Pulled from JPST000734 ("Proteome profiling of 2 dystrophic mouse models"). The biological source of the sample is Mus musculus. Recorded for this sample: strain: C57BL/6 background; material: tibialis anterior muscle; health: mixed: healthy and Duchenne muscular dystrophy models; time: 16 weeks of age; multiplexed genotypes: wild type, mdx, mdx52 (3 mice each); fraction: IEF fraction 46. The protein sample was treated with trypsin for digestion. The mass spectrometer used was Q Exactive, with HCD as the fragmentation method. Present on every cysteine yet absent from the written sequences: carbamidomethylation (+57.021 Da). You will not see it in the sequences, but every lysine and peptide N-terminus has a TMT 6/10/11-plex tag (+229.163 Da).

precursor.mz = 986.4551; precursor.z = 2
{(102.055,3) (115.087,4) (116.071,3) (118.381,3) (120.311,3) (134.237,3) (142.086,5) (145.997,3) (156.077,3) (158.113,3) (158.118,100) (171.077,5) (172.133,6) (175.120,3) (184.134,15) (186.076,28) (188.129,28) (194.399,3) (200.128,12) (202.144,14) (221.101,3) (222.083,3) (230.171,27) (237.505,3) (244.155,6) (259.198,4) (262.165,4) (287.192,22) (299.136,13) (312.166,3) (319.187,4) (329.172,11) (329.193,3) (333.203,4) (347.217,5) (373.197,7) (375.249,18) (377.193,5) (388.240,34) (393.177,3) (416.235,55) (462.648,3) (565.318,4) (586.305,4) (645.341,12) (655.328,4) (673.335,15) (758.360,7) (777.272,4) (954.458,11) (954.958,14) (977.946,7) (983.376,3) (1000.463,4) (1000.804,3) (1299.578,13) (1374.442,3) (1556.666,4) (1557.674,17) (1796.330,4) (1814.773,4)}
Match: GEP[+15.9949]GSP[+15.9949]GENGAP[+15.9949]GQMGPR
Confidence: very low
Also possible: GEP[+15.9949]GSP[+15.9949]GENGAPGQM[+15.9949]GPR (very low)
What each peak is under the best match: 102.055 -> immonium E, 175.120 -> y1, 230.171 -> tag ion, 259.198 -> a1, 287.192 -> b1, 299.136 -> internal P[+15.9949]GQ, 312.166 -> y3-NH3, 329.193 -> y3, 388.240 -> a2, 416.235 -> b2, 586.305 -> b4, 645.341 -> a5, 655.328 -> b5-H2O, 673.335 -> b5, 758.360 -> y7, 977.946 -> prec-NH3++, 1000.463 -> y10, 1299.578 -> y13, 1556.666 -> y16